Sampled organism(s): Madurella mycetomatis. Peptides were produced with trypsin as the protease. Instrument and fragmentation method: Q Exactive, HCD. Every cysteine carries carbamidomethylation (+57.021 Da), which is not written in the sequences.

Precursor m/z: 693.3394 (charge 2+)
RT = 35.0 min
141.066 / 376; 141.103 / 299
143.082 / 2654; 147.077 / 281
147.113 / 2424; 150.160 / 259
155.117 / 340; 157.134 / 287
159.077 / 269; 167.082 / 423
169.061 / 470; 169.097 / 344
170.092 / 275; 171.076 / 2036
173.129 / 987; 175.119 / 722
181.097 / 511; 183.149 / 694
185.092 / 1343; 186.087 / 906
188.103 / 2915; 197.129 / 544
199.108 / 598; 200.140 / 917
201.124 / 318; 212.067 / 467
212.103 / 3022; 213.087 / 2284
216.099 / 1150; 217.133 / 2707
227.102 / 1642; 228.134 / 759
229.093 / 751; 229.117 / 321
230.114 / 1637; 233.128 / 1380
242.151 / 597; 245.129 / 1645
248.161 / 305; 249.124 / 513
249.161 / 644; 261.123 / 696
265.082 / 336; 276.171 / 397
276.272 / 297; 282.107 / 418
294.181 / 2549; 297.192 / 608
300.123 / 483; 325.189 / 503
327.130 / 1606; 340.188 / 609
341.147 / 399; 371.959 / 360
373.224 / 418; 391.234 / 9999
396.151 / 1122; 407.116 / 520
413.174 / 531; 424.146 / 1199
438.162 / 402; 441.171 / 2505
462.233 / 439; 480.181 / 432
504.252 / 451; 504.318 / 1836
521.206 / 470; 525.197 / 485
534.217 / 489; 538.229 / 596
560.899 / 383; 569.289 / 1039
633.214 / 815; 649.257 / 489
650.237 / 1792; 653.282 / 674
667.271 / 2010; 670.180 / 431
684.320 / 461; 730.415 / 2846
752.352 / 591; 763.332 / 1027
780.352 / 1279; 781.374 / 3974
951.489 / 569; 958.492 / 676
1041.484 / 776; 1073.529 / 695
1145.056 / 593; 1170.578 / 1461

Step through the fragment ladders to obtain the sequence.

The neutral mass is 1384.664 Da for the 2+ precursor at m/z 693.3394.

y series, C-terminal residue first, counted from water plus a proton (19.018):
y1 147.113: +128.095 = K
y2 294.181: +147.068 = F
y3 391.234: +97.053 = P
y4 504.318: +113.084 = L/I
y6 730.415: +226.097 = possibly E + P (order not shown)
y8 958.492: +228.077 = possibly M + P, or N + N (order not shown)
y9 1073.529: +115.037 = D
y10 1170.578: +97.049 = P
From the last y ion up to MH+: 215.09 = possibly N + T, or Q + S (order not shown)

So far the sequence reads <215.09>PD<228.077><226.097>LPFK, with masses in place of the unread parts. L = Leu or Ile.

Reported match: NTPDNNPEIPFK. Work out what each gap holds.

Gap 215.09 -> NT (215.091)
Gap 228.077 -> NN (228.086)
Gap 226.097 -> PE (226.095)
The peptide's calculated mass is 1384.662 Da.

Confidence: secure, 99%
Peak assignments: y1 = 147.113, a2 = 188.103, b2 = 216.099, y2-H2O = 276.171, y2 = 294.181, internal PDN = 327.130, internal PEI = 340.188, internal NPE = 341.147, y3-H2O = 373.224, y3 = 391.234, internal PDNN = 441.171, y4 = 504.318, b5-NH3 = 525.197, internal PDNNP = 538.229, internal PDNNPE = 667.271, y6 = 730.415, y8 = 958.492, y9 = 1073.529, y10 = 1170.578